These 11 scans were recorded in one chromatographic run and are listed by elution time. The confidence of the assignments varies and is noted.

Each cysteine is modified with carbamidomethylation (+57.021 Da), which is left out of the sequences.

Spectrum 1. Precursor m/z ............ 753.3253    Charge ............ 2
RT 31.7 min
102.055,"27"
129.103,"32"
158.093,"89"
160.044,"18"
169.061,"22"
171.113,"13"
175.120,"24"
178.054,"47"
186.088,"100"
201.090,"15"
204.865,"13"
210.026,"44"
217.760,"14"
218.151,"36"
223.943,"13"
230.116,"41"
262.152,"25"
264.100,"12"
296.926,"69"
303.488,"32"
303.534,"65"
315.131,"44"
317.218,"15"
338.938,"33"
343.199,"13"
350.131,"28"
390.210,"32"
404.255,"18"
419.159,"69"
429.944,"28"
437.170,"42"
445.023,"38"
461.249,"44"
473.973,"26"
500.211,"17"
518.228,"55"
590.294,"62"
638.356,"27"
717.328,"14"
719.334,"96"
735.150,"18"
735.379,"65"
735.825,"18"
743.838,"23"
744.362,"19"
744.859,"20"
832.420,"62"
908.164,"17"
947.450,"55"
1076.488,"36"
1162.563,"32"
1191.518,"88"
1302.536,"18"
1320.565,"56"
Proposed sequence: NAQ[Deamidated]DEDIEEAQSR
Estimated probability: 0.90
Chemical formula: C58H92N18O29 | Mass error: +5.5 ppm | Bonds covered: 11 of 12 | Neutral mass: 1504.636 Da
Labelled peaks:
  102.055 imm E
  158.093 a2
  169.061 b2-NH3
  175.120 y1
  186.088 b2
  201.090 internal AQ[Deamidated]
  262.152 y2
  315.131 b3
  390.210 y3
  461.249 y4
  590.294 y5
  719.334 y6
  832.420 y7
  947.450 y8
  1076.488 y9
  1191.518 y10
  1320.565 y11

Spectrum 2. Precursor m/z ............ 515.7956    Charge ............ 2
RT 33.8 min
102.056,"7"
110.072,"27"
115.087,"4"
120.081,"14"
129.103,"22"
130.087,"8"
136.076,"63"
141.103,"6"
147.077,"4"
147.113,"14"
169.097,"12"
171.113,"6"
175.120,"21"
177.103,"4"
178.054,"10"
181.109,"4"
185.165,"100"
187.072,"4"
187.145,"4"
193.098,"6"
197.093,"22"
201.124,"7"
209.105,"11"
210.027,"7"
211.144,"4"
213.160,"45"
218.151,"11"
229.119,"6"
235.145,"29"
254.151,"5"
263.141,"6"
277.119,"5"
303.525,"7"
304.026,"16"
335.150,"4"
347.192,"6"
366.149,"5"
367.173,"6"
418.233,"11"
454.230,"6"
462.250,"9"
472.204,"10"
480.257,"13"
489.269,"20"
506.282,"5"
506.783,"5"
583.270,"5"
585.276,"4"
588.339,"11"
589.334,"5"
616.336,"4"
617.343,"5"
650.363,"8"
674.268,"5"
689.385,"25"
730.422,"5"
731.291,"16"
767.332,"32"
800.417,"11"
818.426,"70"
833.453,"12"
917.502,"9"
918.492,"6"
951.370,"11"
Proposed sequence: LVETVAGE[Methyl]AK
Estimated probability: 0.85
Not ruled out: other, 0.15
Chemical formula: C45H79N11O16 | Mass error: +5.8 ppm | Bonds covered: 8 of 9 | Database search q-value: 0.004 | Neutral mass: 1029.577 Da
Labelled peaks:
  102.056 imm E
  129.103 y1-H2O
  130.087 y1-NH3
  147.113 y1
  171.113 internal VA
  185.165 a2
  201.124 y2-NH3
  213.160 b2
  218.151 y2
  229.119 internal VE
  418.233 y4
  489.269 y5
  506.783 precursor-H2O²⁺
  588.339 y6
  689.385 y7
  800.417 y8-H2O
  818.426 y8
  917.502 y9

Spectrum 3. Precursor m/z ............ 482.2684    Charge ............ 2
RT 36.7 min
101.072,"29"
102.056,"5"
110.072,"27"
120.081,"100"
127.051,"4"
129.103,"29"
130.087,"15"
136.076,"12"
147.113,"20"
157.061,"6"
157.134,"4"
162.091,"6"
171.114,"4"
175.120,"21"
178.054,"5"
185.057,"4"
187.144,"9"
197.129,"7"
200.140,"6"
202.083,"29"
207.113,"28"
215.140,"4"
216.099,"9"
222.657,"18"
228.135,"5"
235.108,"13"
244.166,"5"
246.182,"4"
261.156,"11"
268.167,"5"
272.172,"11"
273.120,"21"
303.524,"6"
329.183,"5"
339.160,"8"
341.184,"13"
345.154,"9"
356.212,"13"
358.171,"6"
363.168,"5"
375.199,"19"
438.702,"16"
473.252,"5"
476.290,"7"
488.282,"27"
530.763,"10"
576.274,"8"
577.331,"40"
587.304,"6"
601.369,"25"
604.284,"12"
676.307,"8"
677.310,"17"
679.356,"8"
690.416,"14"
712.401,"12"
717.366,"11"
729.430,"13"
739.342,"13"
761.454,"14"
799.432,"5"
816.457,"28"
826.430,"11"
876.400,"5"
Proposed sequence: SNAITSTLR as its M+1 isotope
Estimated probability: 0.99
Chemical formula: C39H71N13O15 | Bonds covered: 4 of 8 | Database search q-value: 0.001 | Neutral mass: 962.522 Da (M+1 peak)
Labelled peaks:
  175.120 y1
  185.057 b2-NH3
  202.083 b2
  273.120 b3
  473.252 precursor-NH3²⁺
  577.331 y5
  690.416 y6
  761.454 y7

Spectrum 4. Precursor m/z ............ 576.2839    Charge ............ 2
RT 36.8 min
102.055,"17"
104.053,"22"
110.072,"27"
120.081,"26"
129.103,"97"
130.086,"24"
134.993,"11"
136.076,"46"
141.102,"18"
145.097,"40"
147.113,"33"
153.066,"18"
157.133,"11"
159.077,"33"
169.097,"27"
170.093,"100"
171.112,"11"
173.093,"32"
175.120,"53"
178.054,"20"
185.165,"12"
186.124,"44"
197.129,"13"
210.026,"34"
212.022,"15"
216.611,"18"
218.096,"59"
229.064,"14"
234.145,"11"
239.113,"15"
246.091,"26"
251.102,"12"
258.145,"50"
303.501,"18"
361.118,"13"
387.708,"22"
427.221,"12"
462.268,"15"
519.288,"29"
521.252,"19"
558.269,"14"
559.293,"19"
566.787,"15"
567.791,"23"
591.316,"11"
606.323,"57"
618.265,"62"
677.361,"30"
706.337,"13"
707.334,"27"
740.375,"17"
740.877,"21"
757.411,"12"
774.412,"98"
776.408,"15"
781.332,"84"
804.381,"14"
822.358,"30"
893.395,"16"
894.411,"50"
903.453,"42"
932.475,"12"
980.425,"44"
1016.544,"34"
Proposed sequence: not identified
Neutral mass: 1150.553 Da

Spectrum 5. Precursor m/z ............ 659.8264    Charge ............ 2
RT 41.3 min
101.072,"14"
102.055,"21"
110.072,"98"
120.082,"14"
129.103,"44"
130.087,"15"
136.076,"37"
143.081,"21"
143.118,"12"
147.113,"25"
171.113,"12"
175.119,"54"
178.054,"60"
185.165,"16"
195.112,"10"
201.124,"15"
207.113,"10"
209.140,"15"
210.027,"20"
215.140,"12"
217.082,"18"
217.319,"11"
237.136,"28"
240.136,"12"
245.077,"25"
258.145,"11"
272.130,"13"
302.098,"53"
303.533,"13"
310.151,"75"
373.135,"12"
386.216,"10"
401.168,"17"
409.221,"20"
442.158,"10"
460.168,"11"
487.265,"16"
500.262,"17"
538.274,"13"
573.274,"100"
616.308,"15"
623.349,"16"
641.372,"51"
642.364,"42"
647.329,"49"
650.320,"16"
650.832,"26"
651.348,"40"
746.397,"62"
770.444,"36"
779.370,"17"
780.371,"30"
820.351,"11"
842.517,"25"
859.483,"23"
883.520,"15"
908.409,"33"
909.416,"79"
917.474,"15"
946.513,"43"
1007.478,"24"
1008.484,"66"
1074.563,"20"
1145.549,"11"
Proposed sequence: not identified
Neutral mass: 1317.638 Da

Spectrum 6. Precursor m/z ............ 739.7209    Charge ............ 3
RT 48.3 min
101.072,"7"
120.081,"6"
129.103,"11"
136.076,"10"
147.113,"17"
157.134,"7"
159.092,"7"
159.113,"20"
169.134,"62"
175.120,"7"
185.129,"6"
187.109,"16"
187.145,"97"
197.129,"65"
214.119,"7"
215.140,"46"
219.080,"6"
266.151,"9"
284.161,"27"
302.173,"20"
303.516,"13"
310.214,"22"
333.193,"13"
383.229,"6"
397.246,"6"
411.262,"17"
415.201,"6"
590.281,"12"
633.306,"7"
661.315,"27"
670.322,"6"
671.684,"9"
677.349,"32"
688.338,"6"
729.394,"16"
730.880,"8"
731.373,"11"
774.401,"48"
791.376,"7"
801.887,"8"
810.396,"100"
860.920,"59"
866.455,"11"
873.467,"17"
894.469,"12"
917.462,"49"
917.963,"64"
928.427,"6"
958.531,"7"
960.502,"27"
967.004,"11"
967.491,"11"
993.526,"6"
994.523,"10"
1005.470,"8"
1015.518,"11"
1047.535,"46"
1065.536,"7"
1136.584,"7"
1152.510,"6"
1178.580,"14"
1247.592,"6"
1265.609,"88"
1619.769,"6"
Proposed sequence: VSPLITPEEQAGQHGPELWK as its M+1 isotope
Estimated probability: 0.90
Chemical formula: C100H154N26O31 | Bonds covered: 8 of 19 | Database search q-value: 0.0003 | Neutral mass: 2216.141 Da (M+1 peak)
Labelled peaks:
  101.072 imm Q
  129.103 y1-H2O
  147.113 y1
  159.092 imm W
  159.113 a2
  187.109 b2
  266.151 b3-H2O
  284.161 b3
  333.193 y2
  397.246 b4
  677.349 y18³⁺
  729.394 y6
  866.455 y7
  967.004 y17²⁺
  994.523 y8
  1015.518 y18²⁺

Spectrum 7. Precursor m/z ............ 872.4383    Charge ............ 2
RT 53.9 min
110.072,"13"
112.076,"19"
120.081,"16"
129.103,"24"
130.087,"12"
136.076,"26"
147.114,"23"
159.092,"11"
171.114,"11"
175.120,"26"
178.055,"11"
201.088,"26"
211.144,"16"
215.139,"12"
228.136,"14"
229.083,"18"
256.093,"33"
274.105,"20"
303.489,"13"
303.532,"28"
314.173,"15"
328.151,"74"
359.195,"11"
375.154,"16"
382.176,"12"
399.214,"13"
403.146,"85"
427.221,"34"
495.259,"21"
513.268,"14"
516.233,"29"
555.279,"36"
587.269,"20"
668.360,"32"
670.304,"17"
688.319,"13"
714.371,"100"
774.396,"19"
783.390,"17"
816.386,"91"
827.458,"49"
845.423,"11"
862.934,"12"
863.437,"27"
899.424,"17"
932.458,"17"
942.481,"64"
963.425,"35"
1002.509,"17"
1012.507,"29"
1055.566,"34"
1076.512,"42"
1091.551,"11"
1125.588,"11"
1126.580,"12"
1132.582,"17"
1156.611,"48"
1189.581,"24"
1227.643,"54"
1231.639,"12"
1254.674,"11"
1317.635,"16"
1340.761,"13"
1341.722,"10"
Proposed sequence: [Acetyl]-ADVVQILM[Oxidation]PDETQAR
Estimated probability: 0.90
Chemical formula: C73H122N20O27S | Mass error: +6.4 ppm | Bonds covered: 8 of 14 | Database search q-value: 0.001 | Neutral mass: 1742.862 Da
Labelled peaks:
  175.120 y1
  201.088 a2
  229.083 b2
  314.173 internal DVV
  328.151 b3
  427.221 b4
  555.279 b5
  668.360 b6
  816.386 y7
  863.437 precursor-H2O²⁺
  899.424 y8-CH4SO
  963.425 y8
  1012.507 y9-CH4SO
  1076.512 y9
  1125.588 y10-CH4SO
  1189.581 y10
  1317.635 y11

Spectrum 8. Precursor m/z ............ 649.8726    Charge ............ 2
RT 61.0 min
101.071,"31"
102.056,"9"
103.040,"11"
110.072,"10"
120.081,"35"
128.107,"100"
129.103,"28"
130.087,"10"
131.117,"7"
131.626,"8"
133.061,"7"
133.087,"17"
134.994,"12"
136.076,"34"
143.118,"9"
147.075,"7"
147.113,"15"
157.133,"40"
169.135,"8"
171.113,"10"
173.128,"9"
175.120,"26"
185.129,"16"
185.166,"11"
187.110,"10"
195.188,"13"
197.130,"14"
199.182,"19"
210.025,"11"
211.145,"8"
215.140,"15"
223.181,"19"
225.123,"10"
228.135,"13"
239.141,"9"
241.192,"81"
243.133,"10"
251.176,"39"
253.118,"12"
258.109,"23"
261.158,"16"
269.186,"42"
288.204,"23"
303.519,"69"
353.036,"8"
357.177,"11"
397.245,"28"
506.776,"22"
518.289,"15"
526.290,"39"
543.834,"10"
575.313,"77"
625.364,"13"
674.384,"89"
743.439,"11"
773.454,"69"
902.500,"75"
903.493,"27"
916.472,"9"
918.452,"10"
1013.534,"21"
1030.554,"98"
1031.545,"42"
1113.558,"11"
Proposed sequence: [Acetyl]-ILQEVVGTEIR
Estimated probability: 0.85
Not ruled out: other, 0.15
Chemical formula: C57H99N15O19 | Mass error: +5.0 ppm | Bonds covered: 8 of 10 | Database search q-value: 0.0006 | Neutral mass: 1297.731 Da
Labelled peaks:
  101.071 imm Q
  102.056 imm E
  128.107 a1
  175.120 y1
  215.140 internal EI-CO
  225.123 internal EI-H2O
  241.192 a2
  243.133 internal EI
  251.176 b2-H2O
  258.109 internal QE
  269.186 b2
  288.204 y2
  357.177 internal QEV
  397.245 b3
  506.776 y9-H2O²⁺
  518.289 y4
  526.290 b4
  575.313 y5
  625.364 b5
  674.384 y6
  773.454 y7
  902.500 y8
  1013.534 y9-NH3
  1030.554 y9

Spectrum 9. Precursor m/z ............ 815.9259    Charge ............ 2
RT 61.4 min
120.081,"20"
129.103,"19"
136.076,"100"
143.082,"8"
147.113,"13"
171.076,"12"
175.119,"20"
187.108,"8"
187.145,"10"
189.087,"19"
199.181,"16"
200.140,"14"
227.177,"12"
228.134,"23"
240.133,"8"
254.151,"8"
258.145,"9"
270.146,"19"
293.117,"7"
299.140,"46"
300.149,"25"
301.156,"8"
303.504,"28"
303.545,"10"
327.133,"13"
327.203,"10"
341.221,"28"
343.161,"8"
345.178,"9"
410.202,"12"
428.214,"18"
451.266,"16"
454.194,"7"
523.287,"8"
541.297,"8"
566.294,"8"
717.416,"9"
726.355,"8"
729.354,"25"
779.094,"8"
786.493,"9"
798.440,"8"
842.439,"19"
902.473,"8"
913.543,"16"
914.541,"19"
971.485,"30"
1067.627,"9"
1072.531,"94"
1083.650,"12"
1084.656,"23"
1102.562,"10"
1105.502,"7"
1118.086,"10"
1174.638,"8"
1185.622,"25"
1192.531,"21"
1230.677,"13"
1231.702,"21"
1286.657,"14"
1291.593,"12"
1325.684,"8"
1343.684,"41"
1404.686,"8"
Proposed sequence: no reliable match
Neutral mass: 1629.837 Da

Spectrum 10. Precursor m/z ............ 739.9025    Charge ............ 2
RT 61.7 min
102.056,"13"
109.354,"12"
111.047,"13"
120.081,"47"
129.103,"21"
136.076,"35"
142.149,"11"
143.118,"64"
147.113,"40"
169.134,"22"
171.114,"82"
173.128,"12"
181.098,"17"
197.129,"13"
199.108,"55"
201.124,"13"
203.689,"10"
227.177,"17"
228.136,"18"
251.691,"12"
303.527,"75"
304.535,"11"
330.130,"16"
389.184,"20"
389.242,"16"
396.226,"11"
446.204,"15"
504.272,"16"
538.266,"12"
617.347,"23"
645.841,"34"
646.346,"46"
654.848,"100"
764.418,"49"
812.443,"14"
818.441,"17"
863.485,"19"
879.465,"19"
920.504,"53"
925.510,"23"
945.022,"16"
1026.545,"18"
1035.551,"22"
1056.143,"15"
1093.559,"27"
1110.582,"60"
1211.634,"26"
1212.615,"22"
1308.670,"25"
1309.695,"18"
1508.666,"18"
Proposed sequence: AVPTW[Trp->Kynurenin]GVFLDLEK
Estimated probability: 0.90
Chemical formula: C70H107N15O20 | Mass error: +5.9 ppm | Bonds covered: 10 of 12 | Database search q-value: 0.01 | Neutral mass: 1477.790 Da
Labelled peaks:
  102.056 imm E
  120.081 imm F
  129.103 y1-H2O
  143.118 a2
  147.113 y1
  169.134 internal VP-CO
  171.114 b2
  181.098 internal PT-H2O
  197.129 internal VP
  199.108 internal PT
  389.184 internal PTW[Trp->Kynurenin]
  389.242 y3
  446.204 internal PTW[Trp->Kynurenin]G
  504.272 y4
  617.347 y5
  645.841 y11-H2O²⁺
  646.346 y11-H2O²⁺ 13C
  654.848 y11²⁺
  764.418 y6
  863.485 y7
  920.504 y8
  1093.559 y9-NH3
  1110.582 y9
  1211.634 y10
  1308.670 y11

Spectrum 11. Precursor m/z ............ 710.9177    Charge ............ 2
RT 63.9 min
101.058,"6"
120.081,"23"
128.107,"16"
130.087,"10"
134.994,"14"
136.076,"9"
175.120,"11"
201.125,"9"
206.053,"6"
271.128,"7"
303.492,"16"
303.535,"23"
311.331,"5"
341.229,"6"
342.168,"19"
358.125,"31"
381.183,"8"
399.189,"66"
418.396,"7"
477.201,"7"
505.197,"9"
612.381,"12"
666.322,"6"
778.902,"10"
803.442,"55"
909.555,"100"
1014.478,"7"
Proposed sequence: [Acetyl]-IDAGIPSLPLNLR
Estimated probability: 0.90
Chemical formula: C64H109N17O19 | Mass error: +8.6 ppm | Bonds covered: 6 of 12 | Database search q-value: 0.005 | Neutral mass: 1419.821 Da
Labelled peaks:
  128.107 a1
  175.120 y1
  201.125 internal SL
  271.128 b2
  342.168 b3
  399.189 b4
  612.381 y5
  909.555 y8

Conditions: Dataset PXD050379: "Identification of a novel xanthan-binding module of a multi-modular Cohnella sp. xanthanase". The sample was taken from Cohnella sp. Recorded for this sample: strain: 56 VKM B-36720; genome: JAZDQE000000000; material: culture supernatant (secretome); extract: in-gel tryptic digest. Proteolysis: trypsin. Setup: Q Exactive HF, HCD.